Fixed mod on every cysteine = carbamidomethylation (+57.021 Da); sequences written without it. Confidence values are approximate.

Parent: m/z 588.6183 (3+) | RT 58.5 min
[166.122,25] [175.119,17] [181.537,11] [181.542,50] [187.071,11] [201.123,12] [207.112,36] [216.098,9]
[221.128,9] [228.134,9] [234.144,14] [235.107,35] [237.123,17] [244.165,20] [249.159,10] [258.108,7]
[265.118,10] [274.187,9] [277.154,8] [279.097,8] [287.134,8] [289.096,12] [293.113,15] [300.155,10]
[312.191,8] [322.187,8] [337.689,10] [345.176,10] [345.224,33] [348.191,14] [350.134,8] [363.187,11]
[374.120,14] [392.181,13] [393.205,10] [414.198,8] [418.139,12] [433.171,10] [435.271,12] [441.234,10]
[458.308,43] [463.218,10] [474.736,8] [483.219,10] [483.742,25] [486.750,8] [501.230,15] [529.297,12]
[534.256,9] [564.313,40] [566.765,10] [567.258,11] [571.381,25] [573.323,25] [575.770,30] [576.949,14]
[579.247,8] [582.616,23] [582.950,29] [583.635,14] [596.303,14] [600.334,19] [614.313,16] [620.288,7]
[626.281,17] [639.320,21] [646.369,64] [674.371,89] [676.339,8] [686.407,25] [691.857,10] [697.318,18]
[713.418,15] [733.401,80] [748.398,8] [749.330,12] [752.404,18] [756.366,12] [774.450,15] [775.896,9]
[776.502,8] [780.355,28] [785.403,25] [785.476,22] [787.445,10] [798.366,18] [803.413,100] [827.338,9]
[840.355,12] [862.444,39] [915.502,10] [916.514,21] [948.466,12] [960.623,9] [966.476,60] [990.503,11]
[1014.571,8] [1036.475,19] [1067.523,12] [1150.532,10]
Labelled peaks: 175.119 y1, 274.187 y2, 345.224 y3, 458.308 y4, 646.369 y6, 733.401 y7, 862.444 y8, 990.503 y9, 1150.532 y10, 575.770 y10++, 187.071 b2, 300.155 b3, 414.198 b4, 501.230 b5, 614.313 b6, 486.750 y9-H2O++, 566.765 y10-H2O++, 567.258 y10-NH3++, 483.219 b5-H2O, 596.303 b6-H2O, 582.616 p-H2O+++, 418.139 CQE internal, 582.950 p-H2O+++ M+1
Assignment: ADINSICQESGMLAVR [0.99]
Elemental formula: C71H122N22O26S2
Mass error: -0.6 ppm
Intensity explained: 28%
Cleavages seen: 13 of 15
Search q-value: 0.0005
Protein match: 26S proteasome regulatory subunit 6B (PSMC4, P43686)
Residues: 373-388
Taxon: Homo sapiens
Precursor neutral mass: 1762.833 Da
Peptide ends: one end was not made by the enzyme

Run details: Origin (species): Homo sapiens. In situ photo-crosslinking (SDA, UV) of HCT116 cells with a tagged proteasome subunit, followed by pull-down and crosslinking mass spectrometry to map proteasome interactions. These runs are size-exclusion fractions of enriched crosslinked peptides from the 26S proteasome, measured with a BoxCar method. Conditions of this sample: treatment: in situ SDA crosslinking with UV; fraction: SEC fraction 9. Cleavage enzyme: trypsin. The instrument in this experiment was Orbitrap Eclipse.